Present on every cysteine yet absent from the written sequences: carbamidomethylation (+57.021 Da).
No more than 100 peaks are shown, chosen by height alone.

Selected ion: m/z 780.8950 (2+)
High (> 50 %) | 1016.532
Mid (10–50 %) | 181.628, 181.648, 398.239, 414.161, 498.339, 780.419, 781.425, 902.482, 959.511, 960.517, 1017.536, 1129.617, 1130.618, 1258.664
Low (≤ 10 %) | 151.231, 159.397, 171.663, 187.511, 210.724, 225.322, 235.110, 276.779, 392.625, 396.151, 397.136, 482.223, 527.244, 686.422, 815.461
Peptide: GGTSELGGSESTPLLR
ID confidence: very strong
Alternatives: -
Calculated mass: 1559.7791 Da; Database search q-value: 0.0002; Source protein: Protein CCC1 (CCC1, P47818); Specificity: one end was not made by the enzyme; Stretches of unproven order: G1-S4, S11-T12, P13-R16
Identified fragments: {"414.161": "b5-H2O", "498.339": "y4", "527.244": "b6-H2O", "686.422": "y6", "815.461": "y7", "902.482": "y8", "959.511": "y9", "960.517": "y9+i", "1016.532": "y10", "1017.536": "y10+i", "1129.617": "y11", "1130.618": "y11+i", "1258.664": "y12"}

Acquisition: The sample was sourced from Saccharomyces cerevisiae. Experimental condition: strain: BY4741; material: isolated vacuoles; genotype: wild type; time: stationary phase. The protease here was trypsin. Recorded with HCD fragmentation (instrument: Orbitrap Eclipse).